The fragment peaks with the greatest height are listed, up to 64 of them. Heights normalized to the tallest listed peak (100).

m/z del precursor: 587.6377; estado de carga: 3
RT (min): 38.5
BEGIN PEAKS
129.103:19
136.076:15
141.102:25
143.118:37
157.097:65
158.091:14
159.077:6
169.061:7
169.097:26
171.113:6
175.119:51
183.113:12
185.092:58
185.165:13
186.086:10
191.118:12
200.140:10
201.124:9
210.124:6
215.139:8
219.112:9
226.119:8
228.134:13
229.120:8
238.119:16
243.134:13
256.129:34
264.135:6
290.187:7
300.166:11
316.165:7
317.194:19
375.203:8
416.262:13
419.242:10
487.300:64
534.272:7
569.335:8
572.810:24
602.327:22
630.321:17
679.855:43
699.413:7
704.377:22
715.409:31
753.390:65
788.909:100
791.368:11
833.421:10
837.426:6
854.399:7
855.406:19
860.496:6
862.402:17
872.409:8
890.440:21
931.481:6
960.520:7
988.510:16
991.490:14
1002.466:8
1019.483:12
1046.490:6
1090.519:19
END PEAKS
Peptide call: SPAFVDRGTDLDAVAAR 99%
Chemical formula: C75H121N23O26 | Error: +3.4 ppm | Matched intensity: 69% | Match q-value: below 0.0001 | Order taken from the database: S1-P2, G8-D10
Assigned peaks: 141.102 = int PA-CO, 143.118 = int AV-CO, 157.097 = a2, 158.091 = y1-NH3, 159.077 = int GT, 169.097 = int PA, 171.113 = int AV, 175.119 = y1, 185.092 = b2, 191.118 = int AF-CO, 201.124 = int DL-CO, 219.112 = int AF, 228.134 = a3, 229.120 = int DL, 238.119 = b3-H2O, 256.129 = b3, 300.166 = y3-NH3, 316.165 = int PAF, 317.194 = y3, 416.262 = y4, 487.300 = y5, 572.810 = y11^2, 602.327 = y6, 630.321 = y12^2, 679.855 = y13^2, 715.409 = y7, 753.390 = y14^2, 788.909 = y15^2, 988.510 = y10, 1046.490 = b10

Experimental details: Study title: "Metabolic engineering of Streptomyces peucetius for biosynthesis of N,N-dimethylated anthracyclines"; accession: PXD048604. Sample: Streptomyces peucetius subsp. caesius. Protein digestion was performed with trypsin. Instrument: Q Exactive HF; fragmentation: HCD.